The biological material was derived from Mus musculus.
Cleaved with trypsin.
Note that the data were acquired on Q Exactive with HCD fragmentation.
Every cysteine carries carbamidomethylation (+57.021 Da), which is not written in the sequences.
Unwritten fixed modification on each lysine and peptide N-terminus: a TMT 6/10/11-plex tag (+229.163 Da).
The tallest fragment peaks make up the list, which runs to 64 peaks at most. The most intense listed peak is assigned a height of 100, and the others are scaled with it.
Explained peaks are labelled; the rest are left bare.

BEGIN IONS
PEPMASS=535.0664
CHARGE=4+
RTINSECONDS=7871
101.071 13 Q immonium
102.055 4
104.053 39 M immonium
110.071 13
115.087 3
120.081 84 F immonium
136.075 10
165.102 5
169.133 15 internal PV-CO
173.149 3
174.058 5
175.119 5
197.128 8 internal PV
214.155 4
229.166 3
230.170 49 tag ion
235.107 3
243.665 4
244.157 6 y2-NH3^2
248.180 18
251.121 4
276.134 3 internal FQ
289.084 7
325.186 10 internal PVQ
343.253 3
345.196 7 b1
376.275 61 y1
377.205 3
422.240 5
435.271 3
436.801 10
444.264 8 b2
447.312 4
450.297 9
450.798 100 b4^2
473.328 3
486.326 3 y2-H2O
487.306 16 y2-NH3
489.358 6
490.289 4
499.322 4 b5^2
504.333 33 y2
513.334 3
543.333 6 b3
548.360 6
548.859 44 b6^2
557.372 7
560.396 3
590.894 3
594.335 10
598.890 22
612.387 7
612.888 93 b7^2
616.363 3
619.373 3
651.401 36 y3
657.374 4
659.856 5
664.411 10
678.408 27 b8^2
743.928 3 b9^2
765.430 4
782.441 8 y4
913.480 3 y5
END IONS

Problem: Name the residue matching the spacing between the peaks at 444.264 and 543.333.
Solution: A gap of 99.069 fits valine (V), residue mass 99.068.

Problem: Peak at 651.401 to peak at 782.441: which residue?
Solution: Difference 131.040, in line with methionine (M) (residue mass 131.040).

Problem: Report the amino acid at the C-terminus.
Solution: Residue: lysine (K).

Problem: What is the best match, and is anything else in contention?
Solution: DVVKPVQMMFQK
Estimated confidence: 99%
Alternative assignments: -

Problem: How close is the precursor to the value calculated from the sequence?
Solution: -2.0 ppm, based on a calculated m/z of 535.0675.

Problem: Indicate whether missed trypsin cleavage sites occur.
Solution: Zero.

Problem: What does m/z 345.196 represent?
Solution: m/z 345.196 = b1; the first residue (D), charge 1+.